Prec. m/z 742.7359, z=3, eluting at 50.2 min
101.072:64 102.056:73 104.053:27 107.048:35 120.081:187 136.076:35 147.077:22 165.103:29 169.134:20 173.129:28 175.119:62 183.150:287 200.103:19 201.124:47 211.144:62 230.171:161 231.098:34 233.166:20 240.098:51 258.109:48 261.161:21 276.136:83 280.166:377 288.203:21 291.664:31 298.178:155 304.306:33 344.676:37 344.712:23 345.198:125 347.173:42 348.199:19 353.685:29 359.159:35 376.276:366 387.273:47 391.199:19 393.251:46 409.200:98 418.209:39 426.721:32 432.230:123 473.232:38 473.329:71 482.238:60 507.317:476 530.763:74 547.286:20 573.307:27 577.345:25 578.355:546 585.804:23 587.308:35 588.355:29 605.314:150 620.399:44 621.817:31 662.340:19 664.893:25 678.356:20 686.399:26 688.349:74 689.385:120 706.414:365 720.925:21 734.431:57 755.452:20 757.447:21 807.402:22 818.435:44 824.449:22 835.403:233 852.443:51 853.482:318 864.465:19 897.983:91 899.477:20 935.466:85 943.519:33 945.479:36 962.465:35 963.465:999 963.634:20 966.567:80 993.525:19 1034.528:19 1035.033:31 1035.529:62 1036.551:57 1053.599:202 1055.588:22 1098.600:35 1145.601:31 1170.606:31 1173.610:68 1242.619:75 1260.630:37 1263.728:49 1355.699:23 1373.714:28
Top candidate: [TMT6plex]-DPYTEQPISLFQAMK[TMT6plex] (prob. 99%)
Molecular formula: C96[13C]8H162N20[15N]2O29S; Error: +2.3 ppm; Bond coverage: 11 of 14; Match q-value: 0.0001; Source protein: Plectin (Plec, P30427); Location: 3913-3927; Residues the ladder does not order: P2-Y3, T4-E5, P7-I8
Peak annotations: 101.072: Imm-Q, 102.056: Imm-E, 104.053: Imm-M, 120.081: Imm-F, 136.076: Imm-Y, 173.129: internal-IS-CO, 183.150: internal-PI-CO, 200.103: internal-QA, 201.124: internal-IS, 211.144: internal-PI, 230.171: intact tag, 231.098: internal-TE, 233.166: internal-LF-CO, 240.098: internal-EQ-H2O, 258.109: internal-EQ, 261.161: internal-LF, 276.136: internal-FQ, 280.166: internal-PIS-H2O, 298.178: internal-PIS, 345.198: b1, 347.173: internal-FQA, 359.159: internal-TEQ, 376.276: y1, 507.317: y2, 578.355: y3, 587.308: b3-H2O, 605.314: b3, 688.349: b4-H2O, 689.385: y4-NH3, 706.414: y4, 835.403: b5, 853.482: y5, 935.466: a6, 963.465: b6, 966.567: y6, 1053.599: y7, 1145.601: a8, 1173.610: b8, 1242.619: b9-H2O, 1260.630: b9, 1263.728: y9, 1355.699: b10-H2O, 1373.714: b10

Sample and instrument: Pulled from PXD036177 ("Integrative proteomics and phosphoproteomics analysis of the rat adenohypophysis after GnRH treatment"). Sampled organism(s): Rattus norvegicus. Sample details: material: adenohypophysis; multiplexed conditions: negative control and GnRH (gonadorelin) treated. The digesting enzyme was trypsin. For these measurements the instrument was Q Exactive HF and fragmentation was done by HCD.